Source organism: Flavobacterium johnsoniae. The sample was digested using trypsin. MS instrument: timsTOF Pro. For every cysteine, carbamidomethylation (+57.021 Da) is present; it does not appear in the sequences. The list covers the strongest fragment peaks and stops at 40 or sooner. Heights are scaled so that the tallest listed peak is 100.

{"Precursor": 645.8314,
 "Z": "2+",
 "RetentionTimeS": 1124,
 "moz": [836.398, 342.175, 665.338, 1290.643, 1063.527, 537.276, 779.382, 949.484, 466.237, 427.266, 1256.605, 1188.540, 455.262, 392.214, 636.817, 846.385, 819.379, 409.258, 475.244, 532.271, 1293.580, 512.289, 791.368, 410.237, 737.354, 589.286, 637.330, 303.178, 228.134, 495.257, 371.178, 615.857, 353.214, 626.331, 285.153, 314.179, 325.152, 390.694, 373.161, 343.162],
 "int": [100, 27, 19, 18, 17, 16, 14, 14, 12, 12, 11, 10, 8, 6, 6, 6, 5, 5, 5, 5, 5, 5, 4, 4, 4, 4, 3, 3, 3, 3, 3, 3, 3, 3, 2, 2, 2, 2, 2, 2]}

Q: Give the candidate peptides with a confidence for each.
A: LNNIGNQAYQR (confidence 99%)

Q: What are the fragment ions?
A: [(303.178, "y2"), (466.237, "y3"), (537.276, "y4"), (665.338, "y5"), (779.382, "y6"), (836.398, "y7"), (949.484, "y8"), (475.244, "y8²⁺"), (1063.527, "y9"), (532.271, "y9²⁺"), (589.286, "y10²⁺"), (228.134, "b2"), (342.175, "b3"), (455.262, "b4"), (512.289, "b5"), (626.331, "b6"), (819.379, "y7-NH3"), (325.152, "b3-NH3"), (495.257, "b5-NH3"), (737.354, "b7-NH3"), (314.179, "a3"), (427.266, "a4"), (636.817, "precursor-H2O²⁺"), (637.330, "precursor-NH3²⁺")]

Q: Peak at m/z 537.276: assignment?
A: Peak at m/z 537.276, assigned y4: the last 4 residues (AYQR), charge 1+.

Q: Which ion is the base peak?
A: The peak at m/z 836.398 is the ion y7, which here means the last 7 residues (GNQAYQR), charge 1+.

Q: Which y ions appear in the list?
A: y2, y3, y4, y5, y6, y7, y8, y9 and y10.